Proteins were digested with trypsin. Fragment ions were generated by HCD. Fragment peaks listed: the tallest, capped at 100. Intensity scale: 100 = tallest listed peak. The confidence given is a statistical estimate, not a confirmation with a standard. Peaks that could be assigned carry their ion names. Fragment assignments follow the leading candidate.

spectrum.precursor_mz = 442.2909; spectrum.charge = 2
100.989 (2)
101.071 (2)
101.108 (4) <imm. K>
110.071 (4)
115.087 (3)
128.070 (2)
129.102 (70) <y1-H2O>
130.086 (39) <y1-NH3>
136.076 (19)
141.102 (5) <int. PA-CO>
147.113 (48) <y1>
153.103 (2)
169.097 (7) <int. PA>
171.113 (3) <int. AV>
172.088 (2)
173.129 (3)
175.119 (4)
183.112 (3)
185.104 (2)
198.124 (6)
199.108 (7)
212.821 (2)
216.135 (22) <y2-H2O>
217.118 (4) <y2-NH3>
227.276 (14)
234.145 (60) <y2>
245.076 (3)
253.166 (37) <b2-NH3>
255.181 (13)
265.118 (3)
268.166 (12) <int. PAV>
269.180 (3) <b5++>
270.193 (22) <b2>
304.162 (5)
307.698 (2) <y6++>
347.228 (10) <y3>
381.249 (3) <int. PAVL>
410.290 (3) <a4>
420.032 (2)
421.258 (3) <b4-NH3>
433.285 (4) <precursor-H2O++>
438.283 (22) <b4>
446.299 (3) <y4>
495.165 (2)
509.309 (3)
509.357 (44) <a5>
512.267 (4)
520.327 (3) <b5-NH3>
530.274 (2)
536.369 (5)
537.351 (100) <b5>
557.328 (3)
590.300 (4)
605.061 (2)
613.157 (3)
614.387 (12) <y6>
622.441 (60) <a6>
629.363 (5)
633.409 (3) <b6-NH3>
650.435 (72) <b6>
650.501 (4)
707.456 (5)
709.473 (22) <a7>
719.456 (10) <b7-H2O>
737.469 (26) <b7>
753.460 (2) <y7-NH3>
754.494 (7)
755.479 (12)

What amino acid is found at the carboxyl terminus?
Lysine, i.e. K.

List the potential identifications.
LRPAVLSK (firm)

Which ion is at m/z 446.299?
The signal at m/z 446.299 is annotated y4: the last 4 residues (VLSK), charge 1+.